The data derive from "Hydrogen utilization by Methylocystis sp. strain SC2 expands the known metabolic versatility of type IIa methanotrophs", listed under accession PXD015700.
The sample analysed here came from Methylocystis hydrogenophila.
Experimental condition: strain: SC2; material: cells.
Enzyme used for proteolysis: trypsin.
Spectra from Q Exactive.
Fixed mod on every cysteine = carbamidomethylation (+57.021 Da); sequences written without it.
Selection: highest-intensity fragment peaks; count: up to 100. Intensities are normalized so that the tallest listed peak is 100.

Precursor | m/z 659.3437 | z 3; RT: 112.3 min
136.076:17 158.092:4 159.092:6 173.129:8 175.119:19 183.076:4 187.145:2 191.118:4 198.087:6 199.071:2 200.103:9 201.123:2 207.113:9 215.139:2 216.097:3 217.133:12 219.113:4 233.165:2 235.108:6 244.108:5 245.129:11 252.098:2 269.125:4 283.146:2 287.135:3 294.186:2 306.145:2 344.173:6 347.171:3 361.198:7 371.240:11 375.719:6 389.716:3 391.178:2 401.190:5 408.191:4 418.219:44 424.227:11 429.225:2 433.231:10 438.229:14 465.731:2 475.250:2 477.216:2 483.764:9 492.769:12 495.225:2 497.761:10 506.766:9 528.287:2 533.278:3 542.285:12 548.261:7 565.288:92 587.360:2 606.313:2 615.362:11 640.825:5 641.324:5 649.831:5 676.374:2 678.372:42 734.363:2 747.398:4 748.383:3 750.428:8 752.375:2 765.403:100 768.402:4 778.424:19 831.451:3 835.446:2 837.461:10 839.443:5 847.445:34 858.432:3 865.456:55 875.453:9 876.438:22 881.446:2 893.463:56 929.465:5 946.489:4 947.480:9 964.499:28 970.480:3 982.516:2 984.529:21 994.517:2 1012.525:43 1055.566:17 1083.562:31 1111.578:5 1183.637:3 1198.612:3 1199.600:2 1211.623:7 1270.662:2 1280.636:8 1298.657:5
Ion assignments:
  175.119 y1 +R
  361.198 y2 +W
  418.219 y3 +G
  565.288 y4 +F
  283.146 y4^2+
  678.372 y5 +L
  765.403 y6 +S
  893.463 y7 +Q
  964.499 y8 +A
  1111.578 y9 +F
  881.446 y14^2+
  215.139 b2 +LT
  371.240 b3 +R
  615.362 b5 +PF
  778.424 b6 +Y
  389.716 b6^2+
  865.456 b7 +S
  433.231 b7^2+
  1012.525 b8 +F
  506.766 b8^2+
  1083.562 b9 +A
  542.285 b9^2+
  1211.623 b10 +Q
  606.313 b10^2+
  1298.657 b11 +S
  649.831 b11^2+
  158.092 y1-NH3
  344.173 y2-NH3
  401.190 y3-NH3
  548.261 y4-NH3
  747.398 y6-H2O
  748.383 y6-NH3
  875.453 y7-H2O
  876.438 y7-NH3
  438.229 y7-H2O^2+
  946.489 y8-H2O
  947.480 y8-NH3
  847.445 b7-H2O
  424.227 b7-H2O^2+
  994.517 b8-H2O
  497.761 b8-H2O^2+
  533.278 b9-H2O^2+
  1280.636 b11-H2O
  640.825 b11-H2O^2+
  187.145 a2
  750.428 a6
  837.461 a7
  984.529 a8
  1055.566 a9
  1270.662 a11
  173.129 SL-CO internal
  191.118 FA-CO internal
  198.087 QS-H2O internal
  200.103 AQ internal
  201.123 SL internal
  207.113 SF-CO internal
  216.097 QS internal
  217.133 PF-CO internal
  219.113 FA internal
  235.108 SF internal
  244.108 GW internal
  245.129 PF internal
  269.125 AQS-H2O internal
  287.135 AQS internal
  306.145 SFA internal
  347.171 FAQ internal
  391.178 FGW internal
  408.191 PFY internal
  495.225 PFYS internal
  136.076 imm Y
  159.092 imm W
  641.324 b11-H2O^2+ isotope
Sequences that fit:
- LTRPFYSFAQSLFGWR [near certain]
PTMs: none; Calculated monoisotopic mass: 1975.0105 Da; Mass error: -0.6 ppm; Intensity explained: 91%; Cleavages seen: 13 of 15; Protein: TetR family transcriptional regulator (F7D13_00850, A0ABX6EDA6)